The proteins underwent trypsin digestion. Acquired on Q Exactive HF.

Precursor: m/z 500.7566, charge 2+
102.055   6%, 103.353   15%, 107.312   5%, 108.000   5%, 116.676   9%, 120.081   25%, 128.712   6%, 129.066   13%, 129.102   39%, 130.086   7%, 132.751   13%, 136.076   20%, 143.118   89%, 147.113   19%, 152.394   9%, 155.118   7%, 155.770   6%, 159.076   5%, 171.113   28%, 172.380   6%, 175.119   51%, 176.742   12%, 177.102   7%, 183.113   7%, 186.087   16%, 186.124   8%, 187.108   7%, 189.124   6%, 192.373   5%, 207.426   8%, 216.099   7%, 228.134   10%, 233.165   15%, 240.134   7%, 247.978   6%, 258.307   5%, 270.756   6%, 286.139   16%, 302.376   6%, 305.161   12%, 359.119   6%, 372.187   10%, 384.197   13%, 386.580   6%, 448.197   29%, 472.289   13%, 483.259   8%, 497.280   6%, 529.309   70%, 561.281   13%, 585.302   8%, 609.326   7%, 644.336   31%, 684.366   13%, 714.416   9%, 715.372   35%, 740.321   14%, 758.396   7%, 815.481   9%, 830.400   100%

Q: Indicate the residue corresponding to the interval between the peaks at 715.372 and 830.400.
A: Between the peaks lies a gap of 115.028, matching aspartate (D), for which the residue mass is 115.027.

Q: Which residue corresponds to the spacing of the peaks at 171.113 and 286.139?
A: Subtraction gives 115.026, which matches the residue mass of aspartate (D) (115.027).

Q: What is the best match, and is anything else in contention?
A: AVDADGPLSR
P(correct): 99%

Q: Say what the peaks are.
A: 143.12 [a2+], 171.11 [b2+], 175.12 [y1+], 286.14 [b3+], 359.12 [int DADG], 472.29 [y4+], 529.31 [y5+], 644.34 [y6+], 715.37 [y7+], 830.40 [y8+]

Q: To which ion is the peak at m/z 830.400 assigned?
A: The signal at m/z 830.400 corresponds to y8+, namely the last 8 residues (DADGPLSR), charge 1+.

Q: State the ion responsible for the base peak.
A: m/z 830.400 is identified as y8+, representing the last 8 residues (DADGPLSR), charge 1+.

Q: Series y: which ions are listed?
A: y1, y4, y5, y6, y7 and y8.